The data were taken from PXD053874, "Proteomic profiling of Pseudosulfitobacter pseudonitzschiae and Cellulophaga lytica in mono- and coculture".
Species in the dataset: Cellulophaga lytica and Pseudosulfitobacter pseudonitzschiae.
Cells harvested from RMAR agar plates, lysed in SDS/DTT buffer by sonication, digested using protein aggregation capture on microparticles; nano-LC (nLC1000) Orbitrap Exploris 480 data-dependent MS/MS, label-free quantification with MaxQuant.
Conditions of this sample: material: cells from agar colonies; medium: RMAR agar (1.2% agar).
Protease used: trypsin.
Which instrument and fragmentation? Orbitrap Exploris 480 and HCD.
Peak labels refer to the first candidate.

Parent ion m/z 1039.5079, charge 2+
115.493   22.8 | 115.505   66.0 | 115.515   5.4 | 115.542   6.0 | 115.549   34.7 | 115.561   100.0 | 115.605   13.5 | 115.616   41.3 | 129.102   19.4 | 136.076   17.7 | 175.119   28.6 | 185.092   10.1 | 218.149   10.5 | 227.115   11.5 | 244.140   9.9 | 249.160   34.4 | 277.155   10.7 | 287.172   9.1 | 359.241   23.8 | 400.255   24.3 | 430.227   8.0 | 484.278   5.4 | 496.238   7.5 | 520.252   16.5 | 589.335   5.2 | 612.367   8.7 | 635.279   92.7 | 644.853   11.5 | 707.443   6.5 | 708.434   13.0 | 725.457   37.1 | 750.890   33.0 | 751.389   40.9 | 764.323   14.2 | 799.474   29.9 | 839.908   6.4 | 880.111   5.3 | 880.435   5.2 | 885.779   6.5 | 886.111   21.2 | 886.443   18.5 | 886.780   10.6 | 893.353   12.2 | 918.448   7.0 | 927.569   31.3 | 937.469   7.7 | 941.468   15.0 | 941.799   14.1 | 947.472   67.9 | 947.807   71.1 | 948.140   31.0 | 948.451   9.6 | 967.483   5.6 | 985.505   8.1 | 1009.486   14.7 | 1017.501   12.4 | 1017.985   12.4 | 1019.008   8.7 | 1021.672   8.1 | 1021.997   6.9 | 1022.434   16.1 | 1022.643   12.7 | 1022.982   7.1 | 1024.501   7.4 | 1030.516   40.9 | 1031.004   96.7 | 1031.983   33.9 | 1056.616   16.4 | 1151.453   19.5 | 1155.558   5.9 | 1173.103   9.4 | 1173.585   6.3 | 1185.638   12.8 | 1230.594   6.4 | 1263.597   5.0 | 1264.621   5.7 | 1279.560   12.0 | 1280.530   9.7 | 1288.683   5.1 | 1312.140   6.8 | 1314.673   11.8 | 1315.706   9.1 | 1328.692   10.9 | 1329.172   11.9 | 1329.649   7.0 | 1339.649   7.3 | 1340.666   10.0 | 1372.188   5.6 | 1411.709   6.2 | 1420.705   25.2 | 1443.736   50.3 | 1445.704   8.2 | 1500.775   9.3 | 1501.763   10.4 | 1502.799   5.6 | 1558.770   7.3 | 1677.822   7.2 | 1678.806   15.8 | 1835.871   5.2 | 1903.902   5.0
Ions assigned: y1 +R = 175.119; y3 +AL = 359.241; y5 +TE = 589.335; y7 +PI = 799.474; y8 +K = 927.569; y9 +E = 1056.616; y10 +E = 1185.638; y11 +E = 1314.673; y12 +E = 1443.736; y13 +D = 1558.770; b2 +SR = 244.140; b4 +FE = 520.252; b5 +D = 635.279; b6 +E = 764.323; b7 +E = 893.353; b9 +EE = 1151.453; b10 +K = 1279.560; b16 = 1903.902; b2-NH3 = 227.115; p-H2O 2+ = 1030.516; p-NH3 2+ = 1031.004
ID: SRFEDEEEEKPITEALR 99%
Modifications: none; Calculated mass: 2076.9964 Da; Precursor mass error: +2.3 ppm; Intensity explained: 30%; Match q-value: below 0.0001; From protein: Outer membrane chaperone Skp (OmpH) (Celly_1947, F0RD68); Residues: 185-201; Precursor neutral mass: 2077.001 Da